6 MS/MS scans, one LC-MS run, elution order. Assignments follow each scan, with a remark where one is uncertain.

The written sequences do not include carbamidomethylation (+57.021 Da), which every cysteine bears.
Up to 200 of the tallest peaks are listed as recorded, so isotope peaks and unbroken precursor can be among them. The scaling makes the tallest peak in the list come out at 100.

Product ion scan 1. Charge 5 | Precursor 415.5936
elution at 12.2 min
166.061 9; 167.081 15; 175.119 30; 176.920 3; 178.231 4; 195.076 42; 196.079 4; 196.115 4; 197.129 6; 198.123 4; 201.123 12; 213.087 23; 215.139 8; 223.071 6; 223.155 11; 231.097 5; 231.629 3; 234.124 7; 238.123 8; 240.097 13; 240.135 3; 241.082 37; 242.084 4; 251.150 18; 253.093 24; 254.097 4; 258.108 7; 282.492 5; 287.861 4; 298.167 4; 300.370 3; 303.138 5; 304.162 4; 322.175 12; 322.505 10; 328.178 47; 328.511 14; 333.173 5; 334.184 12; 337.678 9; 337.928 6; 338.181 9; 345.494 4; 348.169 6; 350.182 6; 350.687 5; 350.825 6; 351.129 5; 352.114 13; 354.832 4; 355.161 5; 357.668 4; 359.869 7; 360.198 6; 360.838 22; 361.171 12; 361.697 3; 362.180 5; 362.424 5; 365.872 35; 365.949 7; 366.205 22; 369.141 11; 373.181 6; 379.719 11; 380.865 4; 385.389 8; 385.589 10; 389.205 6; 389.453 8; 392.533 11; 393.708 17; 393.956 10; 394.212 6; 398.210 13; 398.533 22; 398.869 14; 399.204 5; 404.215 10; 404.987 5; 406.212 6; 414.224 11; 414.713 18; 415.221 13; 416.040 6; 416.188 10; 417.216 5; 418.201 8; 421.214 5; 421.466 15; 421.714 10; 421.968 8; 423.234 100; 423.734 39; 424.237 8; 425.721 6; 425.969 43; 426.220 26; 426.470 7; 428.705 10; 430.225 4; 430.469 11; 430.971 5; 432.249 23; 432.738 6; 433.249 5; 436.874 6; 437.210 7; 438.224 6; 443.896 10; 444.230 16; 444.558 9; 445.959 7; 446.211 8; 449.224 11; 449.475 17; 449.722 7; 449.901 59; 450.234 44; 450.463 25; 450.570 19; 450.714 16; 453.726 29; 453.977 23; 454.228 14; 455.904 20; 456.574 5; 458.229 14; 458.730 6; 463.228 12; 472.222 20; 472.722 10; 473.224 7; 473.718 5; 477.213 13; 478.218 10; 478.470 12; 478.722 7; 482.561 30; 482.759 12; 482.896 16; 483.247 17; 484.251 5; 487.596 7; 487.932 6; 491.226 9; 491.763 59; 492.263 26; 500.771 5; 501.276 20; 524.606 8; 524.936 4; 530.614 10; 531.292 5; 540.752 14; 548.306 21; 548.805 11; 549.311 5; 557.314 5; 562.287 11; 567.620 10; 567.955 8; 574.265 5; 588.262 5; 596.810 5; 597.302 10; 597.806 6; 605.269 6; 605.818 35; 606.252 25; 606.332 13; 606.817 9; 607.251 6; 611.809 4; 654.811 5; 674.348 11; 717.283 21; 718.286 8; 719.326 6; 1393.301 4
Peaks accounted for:
- 423.23: y7-H3PO4²⁺
- 491.76: y8-H3PO4²⁺
- 423.73: y7-H3PO4²⁺ 13C
- 241.08: b2-H2O
- 605.82: y10-H3PO4²⁺
- 175.12: y1
- 482.56: y11³⁺
- 492.26: y8-H3PO4²⁺ 13C
- 432.25: y3
- 360.84: y8³⁺
- 398.53: y9³⁺
- 548.31: y9-H3PO4²⁺
- 501.28: y4-H3PO4
- 472.22: y7²⁺
- 482.90: y11³⁺ 13C
- 540.75: y8²⁺
- 398.87: y9³⁺ 13C
- 361.17: y8³⁺ 13C
- 548.81: y9-H3PO4²⁺ 13C
- 369.14: b3-H2O
- 379.72: y6-H3PO4²⁺
- 674.35: y11-H3PO4²⁺
- 428.71: y6²⁺
- 472.72: y7²⁺ 13C
- 597.30: y9²⁺
- 338.18: internal IHS
- 424.24: y7-H3PO4²⁺ 13C2
- 437.21: y10³⁺ 13C
- 473.22: y7²⁺ 13C2
- 436.87: y10³⁺
- 597.81: y9²⁺ 13C
- 231.10: a2
- 549.31: y9-H3PO4²⁺ 13C2
- 399.20: y9³⁺ 13C2
- 433.25: y3 13C
- 654.81: y10²⁺
- 304.16: y2
- 242.08: b2-H2O 13C
Best candidate: EEQELHDIHSTRS(+79.97)KER
Posterior probability: 0.75
Close rivals: EEQELHDIHST(+79.97)RSKER, probability 0.20
Too few site-determining ions to place the modification firmly.

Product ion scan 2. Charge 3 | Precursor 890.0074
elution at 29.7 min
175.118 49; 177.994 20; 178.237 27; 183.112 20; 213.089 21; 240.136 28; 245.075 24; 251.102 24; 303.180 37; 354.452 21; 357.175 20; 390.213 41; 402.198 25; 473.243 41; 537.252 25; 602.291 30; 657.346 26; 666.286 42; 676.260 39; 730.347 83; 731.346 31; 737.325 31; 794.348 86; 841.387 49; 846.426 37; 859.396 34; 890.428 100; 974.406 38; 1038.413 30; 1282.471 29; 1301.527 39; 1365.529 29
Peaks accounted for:
- 794.35: y7
- 730.35: y7-CH4SO
- 175.12: y1
- 666.29: y5
- 390.21: y3
- 473.24: y4-CH4SO
- 303.18: y2
- 731.35: y7-CH4SO 13C
- 737.33: y6
- 602.29: y5-CH4SO
- 1038.41: y9
- 1282.47: y11
- 1365.53: y12-H3PO4
- 402.20: b4
- 537.25: y4
- 245.08: internal DE
- 183.11: b2-H2O
Best candidate: LSSNCSGVEGDVT(+79.97)DEDEGAEM(+15.99)SQR
Posterior probability: 0.65
Close rivals: LSSNCS(+79.97)GVEGDVTDEDEGAEM(+15.99)SQR, probability 0.15; LS(+79.97)SNCSGVEGDVTDEDEGAEM(+15.99)SQR, probability 0.05
Too few site-determining ions to place the modification firmly.

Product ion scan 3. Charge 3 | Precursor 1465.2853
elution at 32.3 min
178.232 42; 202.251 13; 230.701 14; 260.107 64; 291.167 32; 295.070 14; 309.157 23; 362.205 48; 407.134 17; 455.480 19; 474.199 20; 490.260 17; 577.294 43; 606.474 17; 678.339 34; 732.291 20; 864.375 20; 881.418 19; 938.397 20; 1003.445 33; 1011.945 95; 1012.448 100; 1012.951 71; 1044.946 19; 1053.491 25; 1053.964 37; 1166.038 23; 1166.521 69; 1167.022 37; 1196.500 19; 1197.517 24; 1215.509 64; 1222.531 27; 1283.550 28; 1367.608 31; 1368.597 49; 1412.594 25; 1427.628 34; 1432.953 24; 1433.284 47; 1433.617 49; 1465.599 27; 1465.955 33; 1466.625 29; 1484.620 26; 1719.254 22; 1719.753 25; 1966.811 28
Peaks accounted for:
- 1012.45: y19²⁺ 13C
- 1011.95: y19²⁺
- 1012.95: y19²⁺ 13C2
- 260.11: b2
- 362.21: y4
- 577.29: y6
- 678.34: y7
- 1003.45: y19-NH3²⁺
- 291.17: y3
- 1283.55: y12
- 1719.75: y30²⁺ 13C
- 1412.59: y13
- 1166.04: y22-H3PO4²⁺
- 1719.25: y30²⁺
- 474.20: b4
- 1196.50: y11
- 490.26: y5
- 407.13: internal PQT(+79.97)
Best candidate: MQVDQEEPHTEEQQQQPQT(+79.97)PAENKAESEEMETSQAGSK
Posterior probability: 0.80
Close rivals: MQVDQEEPHT(+79.97)EEQQQQPQTPAENKAESEEMETSQAGSK, probability 0.05
Too few site-determining ions to place the modification firmly.

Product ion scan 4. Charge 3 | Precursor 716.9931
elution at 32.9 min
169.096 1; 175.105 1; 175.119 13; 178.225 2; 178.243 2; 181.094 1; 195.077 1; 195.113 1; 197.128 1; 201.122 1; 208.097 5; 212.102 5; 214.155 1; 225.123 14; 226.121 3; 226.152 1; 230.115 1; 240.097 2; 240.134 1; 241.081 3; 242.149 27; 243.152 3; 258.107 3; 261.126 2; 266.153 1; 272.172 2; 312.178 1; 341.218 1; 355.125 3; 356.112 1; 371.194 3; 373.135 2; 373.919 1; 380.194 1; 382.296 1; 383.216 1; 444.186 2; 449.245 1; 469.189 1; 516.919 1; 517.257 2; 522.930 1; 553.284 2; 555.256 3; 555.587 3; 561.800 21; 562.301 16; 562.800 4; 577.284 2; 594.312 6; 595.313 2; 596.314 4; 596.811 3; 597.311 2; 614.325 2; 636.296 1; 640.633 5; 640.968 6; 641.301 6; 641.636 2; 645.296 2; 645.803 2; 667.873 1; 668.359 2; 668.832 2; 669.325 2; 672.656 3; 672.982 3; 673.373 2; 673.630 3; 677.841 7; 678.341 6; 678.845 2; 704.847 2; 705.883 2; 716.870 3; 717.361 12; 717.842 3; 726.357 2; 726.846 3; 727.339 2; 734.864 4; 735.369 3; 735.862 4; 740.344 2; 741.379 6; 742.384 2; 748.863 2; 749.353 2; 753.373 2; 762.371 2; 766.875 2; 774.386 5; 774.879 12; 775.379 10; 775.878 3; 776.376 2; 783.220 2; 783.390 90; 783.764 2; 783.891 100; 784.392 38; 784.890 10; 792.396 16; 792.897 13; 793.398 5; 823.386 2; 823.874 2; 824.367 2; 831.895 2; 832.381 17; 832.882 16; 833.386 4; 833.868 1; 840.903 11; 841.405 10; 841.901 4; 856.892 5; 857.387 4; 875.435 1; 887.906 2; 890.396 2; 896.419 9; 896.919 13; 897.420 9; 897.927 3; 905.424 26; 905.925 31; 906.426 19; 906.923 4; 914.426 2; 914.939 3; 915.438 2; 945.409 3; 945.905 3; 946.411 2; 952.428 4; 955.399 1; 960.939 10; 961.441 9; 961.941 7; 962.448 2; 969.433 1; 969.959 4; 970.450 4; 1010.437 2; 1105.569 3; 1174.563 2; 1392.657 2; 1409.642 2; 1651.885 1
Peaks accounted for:
- 783.89: y13-H3PO4²⁺ 13C
- 783.39: y13-H3PO4²⁺
- 784.39: y13-H3PO4²⁺ 13C2
- 905.93: y15-H3PO4²⁺ 13C
- 242.15: b2
- 905.42: y15-H3PO4²⁺
- 561.80: y9²⁺
- 906.43: y15-H3PO4²⁺ 13C2
- 832.38: y13²⁺
- 832.88: y13²⁺ 13C
- 562.30: y9²⁺ 13C
- 225.12: b2-NH3
- 175.12: y1
- 840.90: y14-H3PO4²⁺
- 841.41: y14-H3PO4²⁺ 13C
- 784.89: y13-H3PO4²⁺ 13C3
- 677.84: y11-H3PO4²⁺
- 594.31: y5
- 678.34: y11-H3PO4²⁺ 13C
- 741.38: y6
- 212.10: internal PN
- 596.31: y10-H3PO4²⁺
- 841.90: y14-H3PO4²⁺ 13C2
- 833.39: y13²⁺ 13C2
- 906.92: y15-H3PO4²⁺ 13C3
- 734.86: y12-H3PO4²⁺
- 562.80: y9²⁺ 13C2
- 735.37: y12-H3PO4²⁺ 13C
- 945.41: y15-H2O²⁺
- 596.81: y10-H3PO4²⁺ 13C
- 226.12: internal PQ
- 945.91: y15-H2O²⁺ 13C
- 258.11: internal QE
- 355.13: internal QED-H2O
- 371.19: b3
- 243.15: b2 13C
- 1105.57: y9-NH3
- 742.38: y6 13C
- 946.41: y15-H2O²⁺ 13C2
- 823.87: y13-NH3²⁺
- 577.28: y5-NH3
- 595.31: y5 13C
- 645.80: y10²⁺ 13C
- 373.14: internal QED
- 597.31: y10-H3PO4²⁺ 13C2
- 645.30: y10²⁺
- 240.10: internal QE-H2O
- 678.85: y11-H3PO4²⁺ 13C2
- 553.28: y9-NH3²⁺
- 312.18: y2
- 636.30: y10-H2O²⁺
- 230.12: internal QE-CO
- 214.16: a2
- 469.19: b4-NH3
- 449.25: y7²⁺
- 383.22: y3
Best candidate: LQEDPNYS(+79.97)PQRFPNAHR
Posterior probability: 0.99

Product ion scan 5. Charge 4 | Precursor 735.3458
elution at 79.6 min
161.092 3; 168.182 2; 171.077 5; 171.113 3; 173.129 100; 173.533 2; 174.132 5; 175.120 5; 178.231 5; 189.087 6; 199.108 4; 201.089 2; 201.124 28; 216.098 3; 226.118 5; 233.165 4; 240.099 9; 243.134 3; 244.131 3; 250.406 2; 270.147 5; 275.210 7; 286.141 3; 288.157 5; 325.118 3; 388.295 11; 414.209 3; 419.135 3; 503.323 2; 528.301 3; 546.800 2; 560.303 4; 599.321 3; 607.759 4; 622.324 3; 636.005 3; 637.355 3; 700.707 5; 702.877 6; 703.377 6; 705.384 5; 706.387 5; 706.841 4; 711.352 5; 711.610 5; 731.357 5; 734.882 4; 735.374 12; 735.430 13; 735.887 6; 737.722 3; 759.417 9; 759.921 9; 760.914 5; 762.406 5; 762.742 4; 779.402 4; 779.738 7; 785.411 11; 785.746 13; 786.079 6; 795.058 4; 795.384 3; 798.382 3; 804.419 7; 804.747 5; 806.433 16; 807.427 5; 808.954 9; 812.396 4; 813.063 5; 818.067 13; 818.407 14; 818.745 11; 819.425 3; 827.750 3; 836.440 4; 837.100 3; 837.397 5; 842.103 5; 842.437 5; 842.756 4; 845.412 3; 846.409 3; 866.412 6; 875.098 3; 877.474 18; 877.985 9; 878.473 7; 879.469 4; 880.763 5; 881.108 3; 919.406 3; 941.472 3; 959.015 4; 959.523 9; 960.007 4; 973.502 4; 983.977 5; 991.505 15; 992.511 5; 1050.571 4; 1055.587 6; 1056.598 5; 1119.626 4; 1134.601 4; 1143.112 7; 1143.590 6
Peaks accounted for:
- 173.13: a2
- 201.12: b2
- 877.47: y8
- 806.43: y7
- 991.51: y9
- 388.30: y3
- 808.95: y15²⁺
- 759.42: y14²⁺
- 759.92: y14²⁺ 13C
- 275.21: y2
- 878.47: y8 13C
- 1143.11: y21-H3PO4²⁺
- 189.09: internal ST
- 702.88: y13²⁺
- 703.38: y13²⁺ 13C
- 992.51: y9 13C
- 174.13: a2 13C
- 270.15: b3-H2O
- 288.16: b3
- 171.08: internal ST-H2O
- 705.38: y6
- 795.06: y21³⁺
- 879.47: y8 13C2
- 560.30: y10²⁺
- 959.02: y17²⁺
- 973.50: y9-H2O
- 161.09: internal ST-CO
- 244.13: internal DK
- 286.14: internal GLD
- 171.11: internal LG
- 503.32: y4
Best candidate: SLSTS(+79.97)GES(+79.97)LYHVLGLDKNATSDDIKK
Posterior probability: 0.45
Close rivals: SLST(+79.97)SGES(+79.97)LYHVLGLDKNATSDDIKK, probability 0.20; SLS(+79.97)TSGES(+79.97)LYHVLGLDKNATSDDIKK, probability 0.10; SLST(+79.97)S(+79.97)GESLYHVLGLDKNATSDDIKK, probability 0.10
Too few site-determining ions to place the modification firmly.

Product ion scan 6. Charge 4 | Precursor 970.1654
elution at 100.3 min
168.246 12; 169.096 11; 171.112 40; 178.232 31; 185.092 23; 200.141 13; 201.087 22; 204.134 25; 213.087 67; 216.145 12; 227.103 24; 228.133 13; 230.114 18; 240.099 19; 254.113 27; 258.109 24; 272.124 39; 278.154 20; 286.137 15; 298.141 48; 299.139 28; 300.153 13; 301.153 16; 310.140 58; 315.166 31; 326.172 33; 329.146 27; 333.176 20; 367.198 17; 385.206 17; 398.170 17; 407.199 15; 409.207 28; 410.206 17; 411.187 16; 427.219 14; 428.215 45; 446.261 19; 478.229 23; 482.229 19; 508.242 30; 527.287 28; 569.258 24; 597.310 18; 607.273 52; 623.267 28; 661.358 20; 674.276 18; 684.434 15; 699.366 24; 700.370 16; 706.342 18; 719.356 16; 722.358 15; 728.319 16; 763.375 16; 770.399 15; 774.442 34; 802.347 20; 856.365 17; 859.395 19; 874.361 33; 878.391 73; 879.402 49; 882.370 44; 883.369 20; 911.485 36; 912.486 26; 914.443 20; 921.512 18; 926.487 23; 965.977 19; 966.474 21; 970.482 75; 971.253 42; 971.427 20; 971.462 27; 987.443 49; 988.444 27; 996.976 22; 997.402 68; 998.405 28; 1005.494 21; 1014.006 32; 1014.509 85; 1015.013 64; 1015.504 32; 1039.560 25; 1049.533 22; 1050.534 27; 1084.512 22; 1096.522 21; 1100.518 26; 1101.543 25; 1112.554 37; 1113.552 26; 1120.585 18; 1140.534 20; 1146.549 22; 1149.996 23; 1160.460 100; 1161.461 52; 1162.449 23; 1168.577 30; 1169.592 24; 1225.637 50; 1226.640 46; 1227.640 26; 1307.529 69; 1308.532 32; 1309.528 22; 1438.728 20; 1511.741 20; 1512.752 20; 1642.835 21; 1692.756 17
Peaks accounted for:
- 1160.46: y9
- 1307.53: y10
- 997.40: y8
- 310.14: internal PPD
- 607.27: internal PPDPAE
- 1161.46: y9 13C
- 987.44: b9
- 298.14: internal PAE
- 428.22: b4
- 882.37: y7
- 272.12: internal VGD
- 874.36: b8
- 1308.53: y10 13C
- 508.24: y4
- 623.27: y5
- 998.41: y8 13C
- 988.44: b9 13C
- 1100.52: b10
- 569.26: internal PAEVGD
- 478.23: internal PPDPA
- 1309.53: y10 13C2
- 278.15: y2
- 883.37: y7 13C
- 482.23: b5-NH3
- 856.37: b8-H2O
- 410.21: b4-H2O
- 385.21: internal VGDL
- 411.19: b4-NH3
- 407.20: y3
Best candidate: QGLEAMDEILSS(+79.97)PEPPDPAEVGDLFYDCVDTEMK
Posterior probability: 0.70
Close rivals: QGLEAMDEILS(+79.97)SPEPPDPAEVGDLFYDCVDTEMK, probability 0.20
Too few site-determining ions to place the modification firmly.
Apparently also in the isolation window: VAEQVGIDKGDIPDLTQAPSSLMETLEQHLNTLEGK, 4+, precursor 970.00. Ions: b2 171.11, y2 204.13, b3 300.15, y3 333.18, y4 446.26, y9 1039.56, b11 1112.55, b12 1225.64

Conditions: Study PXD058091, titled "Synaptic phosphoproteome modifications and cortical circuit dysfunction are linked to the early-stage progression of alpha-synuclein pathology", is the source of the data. The sample was obtained from Mus musculus. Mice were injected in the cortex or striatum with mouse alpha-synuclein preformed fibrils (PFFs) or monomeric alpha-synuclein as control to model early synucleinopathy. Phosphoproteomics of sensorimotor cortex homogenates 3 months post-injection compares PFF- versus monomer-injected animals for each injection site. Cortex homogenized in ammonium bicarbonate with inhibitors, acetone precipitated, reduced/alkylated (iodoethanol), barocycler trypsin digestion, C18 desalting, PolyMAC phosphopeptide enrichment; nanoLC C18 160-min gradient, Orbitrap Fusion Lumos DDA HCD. Sample conditions: strain: C57; material: sensorimotor cortex homogenate; treatment: alpha-synuclein preformed fibrils; time: 3 months post-injection; extract: phosphopeptide enrichment (PolyMAC). Protease for the digest: trypsin. MS2 spectra: HCD, acquired on Orbitrap Fusion Lumos.